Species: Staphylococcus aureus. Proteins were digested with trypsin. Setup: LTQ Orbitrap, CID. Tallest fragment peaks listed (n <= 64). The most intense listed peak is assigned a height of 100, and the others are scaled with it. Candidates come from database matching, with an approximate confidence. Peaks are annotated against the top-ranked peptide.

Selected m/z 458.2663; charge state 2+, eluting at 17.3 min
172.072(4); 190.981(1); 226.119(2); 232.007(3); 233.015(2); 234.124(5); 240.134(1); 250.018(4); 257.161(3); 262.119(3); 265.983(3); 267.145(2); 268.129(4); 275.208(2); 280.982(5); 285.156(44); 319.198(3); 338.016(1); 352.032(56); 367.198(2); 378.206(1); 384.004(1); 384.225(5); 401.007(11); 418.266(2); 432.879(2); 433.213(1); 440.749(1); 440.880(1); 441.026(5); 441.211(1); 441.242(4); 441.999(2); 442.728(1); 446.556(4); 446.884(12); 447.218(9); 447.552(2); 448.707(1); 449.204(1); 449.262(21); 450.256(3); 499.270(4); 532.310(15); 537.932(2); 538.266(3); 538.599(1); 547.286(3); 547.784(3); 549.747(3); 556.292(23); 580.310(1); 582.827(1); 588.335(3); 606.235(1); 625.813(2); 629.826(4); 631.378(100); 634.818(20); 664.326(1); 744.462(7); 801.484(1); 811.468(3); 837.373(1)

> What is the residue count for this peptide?
9 amino acid residues.

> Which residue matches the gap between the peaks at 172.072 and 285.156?
The gap equals 113.084 and corresponds to leucine or isoleucine (L/I), which has a residue mass of 113.084.

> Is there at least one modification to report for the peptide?
None to report.

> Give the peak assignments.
{"319.198": "y3 +TAK", "418.266": "y4 +V", "532.310": "y5 +N", "631.378": "y6 +V", "744.462": "y7 +I", "801.484": "y8 +G", "172.072": "b2 +NG", "285.156": "b3 +I", "384.225": "b4 +V", "267.145": "b3-H2O", "268.129": "b3-NH3", "367.198": "b4-NH3", "580.310": "b6-NH3", "257.161": "a3", "449.262": "precursor-H2O++"}

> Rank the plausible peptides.
NGIVNVTAK
ID confidence: 99%
Other contenders: none found